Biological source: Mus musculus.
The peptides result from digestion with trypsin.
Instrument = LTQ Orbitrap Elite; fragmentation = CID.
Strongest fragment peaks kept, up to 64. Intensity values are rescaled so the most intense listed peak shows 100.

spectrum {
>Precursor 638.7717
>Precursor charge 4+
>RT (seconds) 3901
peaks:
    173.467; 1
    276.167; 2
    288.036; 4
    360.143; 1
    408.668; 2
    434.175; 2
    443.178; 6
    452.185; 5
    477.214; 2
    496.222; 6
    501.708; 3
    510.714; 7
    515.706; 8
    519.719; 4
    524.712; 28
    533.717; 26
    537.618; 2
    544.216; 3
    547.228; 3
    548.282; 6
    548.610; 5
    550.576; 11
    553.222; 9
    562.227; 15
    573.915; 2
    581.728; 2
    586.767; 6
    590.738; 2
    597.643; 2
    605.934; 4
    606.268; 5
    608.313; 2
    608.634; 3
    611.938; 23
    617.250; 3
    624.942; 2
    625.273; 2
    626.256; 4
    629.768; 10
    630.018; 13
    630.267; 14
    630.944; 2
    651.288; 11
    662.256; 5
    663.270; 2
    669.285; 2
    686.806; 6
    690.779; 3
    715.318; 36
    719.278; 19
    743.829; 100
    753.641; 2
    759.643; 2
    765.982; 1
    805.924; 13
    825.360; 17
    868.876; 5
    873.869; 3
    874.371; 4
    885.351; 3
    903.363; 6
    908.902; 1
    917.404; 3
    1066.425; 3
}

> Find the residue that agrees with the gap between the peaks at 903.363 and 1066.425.
The difference is 163.062, which corresponds to tyrosine (Y), residue mass 163.063.

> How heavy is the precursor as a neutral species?
That works out to 2551.058 Da: (m/z − 1.00728) × 4.

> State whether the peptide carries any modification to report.
Yes - carbamidomethylation on C4, deamidation on N5 and carbamidomethylation on C14.

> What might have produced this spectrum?
TREC(cam)N(deam)GPSYGGAEC(cam)QGHWVETR
Match confidence: 98%

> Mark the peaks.
276.167  y2
360.143  b6 2+
408.668  b7 2+
443.178  b8-H2O 2+
452.185  b8 2+
477.214  y12 3+
496.222  y13 3+
524.712  b9-H2O 2+
533.717  b9 2+
547.228  b4
550.576  y14 3+
553.222  b10-H2O 2+
562.227  b10 2+
581.728  b11-H2O 2+
586.767  y9 2+
590.738  b11 2+
611.938  y16 3+
617.250  b12-H2O 2+
626.256  b12 2+
630.944  y17 3+
651.288  y10 2+
662.256  b5
669.285  y18 3+
686.806  y11 2+
690.779  b13 2+
715.318  y12 2+
719.278  b6
743.829  y13 2+
759.643  b20 3+
825.360  y14 2+
868.876  y15 2+
885.351  b8-H2O
903.363  b8
917.404  y16 2+
1066.425  b9